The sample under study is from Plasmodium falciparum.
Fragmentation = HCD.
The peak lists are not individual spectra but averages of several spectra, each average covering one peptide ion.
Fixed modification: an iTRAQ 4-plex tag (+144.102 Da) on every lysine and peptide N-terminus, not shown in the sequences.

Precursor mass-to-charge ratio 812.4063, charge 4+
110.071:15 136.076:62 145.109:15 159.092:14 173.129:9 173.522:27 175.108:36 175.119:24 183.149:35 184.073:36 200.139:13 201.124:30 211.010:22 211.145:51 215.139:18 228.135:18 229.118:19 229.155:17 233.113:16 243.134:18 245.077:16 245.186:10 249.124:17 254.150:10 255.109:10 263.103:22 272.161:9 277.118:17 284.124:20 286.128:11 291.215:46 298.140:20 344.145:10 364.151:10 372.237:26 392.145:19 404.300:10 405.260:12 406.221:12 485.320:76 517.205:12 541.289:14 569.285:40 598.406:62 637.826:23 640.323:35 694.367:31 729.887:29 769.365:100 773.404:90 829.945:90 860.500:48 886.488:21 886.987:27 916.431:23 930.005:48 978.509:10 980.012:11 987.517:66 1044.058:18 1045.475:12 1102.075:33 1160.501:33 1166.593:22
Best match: GFGYAEFEDLDSLLSALSLNEESLGNRR
Estimated confidence: confident
Alternatives: -
Molecular formula: C139[13C]3H220N37[15N]O49
Explained intensity: 59%
Order taken from the database: G1-G3, S18-R27
Annotation:
  769.365 b6
  829.945 y15²⁺
  773.404 y14²⁺
  987.517 y18²⁺
  136.076 Y immonium
  930.005 y17²⁺
  569.285 b4
  640.323 b5
  1160.501 b9
  694.367 y12²⁺
  201.124 int. SL
  729.887 y13²⁺
  886.987 y16²⁺ iso1
  175.119 y1
  916.431 b7
  637.826 y11²⁺
  886.488 y16²⁺
  229.118 int. DL
  392.145 int. FED
  1044.058 y19²⁺
  243.134 y4-NH3²⁺
  228.135 int. LN
  277.118 int. EF
  249.124 int. EF-CO
  245.077 int. ED
  145.109 cleaved tag
  541.289 a4
  200.139 int. LN-CO
  1045.475 b8
  406.221 b3
  978.509 y18-H2O²⁺
  364.151 int. YAE
  344.145 int. DLD
  254.150 int. LSA-H2O
  173.129 int. SL-CO
  272.161 int. LSA